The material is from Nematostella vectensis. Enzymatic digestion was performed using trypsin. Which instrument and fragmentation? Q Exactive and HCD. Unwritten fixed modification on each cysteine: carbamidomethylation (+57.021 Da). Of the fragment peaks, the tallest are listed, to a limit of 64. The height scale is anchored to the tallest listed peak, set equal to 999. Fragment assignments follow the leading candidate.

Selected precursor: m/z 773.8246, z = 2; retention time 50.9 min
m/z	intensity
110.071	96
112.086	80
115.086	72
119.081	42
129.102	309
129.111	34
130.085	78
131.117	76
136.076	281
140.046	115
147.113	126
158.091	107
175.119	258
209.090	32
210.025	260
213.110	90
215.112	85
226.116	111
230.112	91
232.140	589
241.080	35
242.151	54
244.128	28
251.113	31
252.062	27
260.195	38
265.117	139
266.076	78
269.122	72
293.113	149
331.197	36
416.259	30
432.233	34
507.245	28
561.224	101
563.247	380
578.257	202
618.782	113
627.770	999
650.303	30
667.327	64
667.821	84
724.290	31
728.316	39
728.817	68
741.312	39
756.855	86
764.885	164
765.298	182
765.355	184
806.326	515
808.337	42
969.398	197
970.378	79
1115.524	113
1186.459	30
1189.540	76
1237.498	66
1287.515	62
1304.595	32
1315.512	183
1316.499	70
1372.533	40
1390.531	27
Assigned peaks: y1 +R (175.119) | y2 +G (232.140) | y7 (806.326) | y8 +Y (969.398) | y9++ +R (563.247) | y10++ +E (627.770) | b2 +YE (293.113) | b4 +ER (578.257) | b5 +Y (741.312) | b9 (1186.459) | b10 +E (1315.512) | b11 +G (1372.533) | y1-NH3 (158.091) | y2-NH3 (215.112) | y10-NH3 (1237.498) | b4-NH3 (561.224) | b5-NH3 (724.290) | a2 (265.117) | a10 (1287.515) | p-NH3++ (765.298) | imm. R-NH3 (112.086) | imm. Y (136.076)
Best match: YEERYPGCMEGR
Est. probability: 99%
Mods: only the fixed ones
Formula: C64H95N19O22S2
Theoretical neutral mass: 1545.6340 Da
Share of listed intensity explained: 59%
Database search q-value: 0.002
Source protein: phosphoenolpyruvate carboxykinase (GTP) (NEMVEDRAFT_v1g166171, A7S417)
Measured neutral mass: 1545.635 Da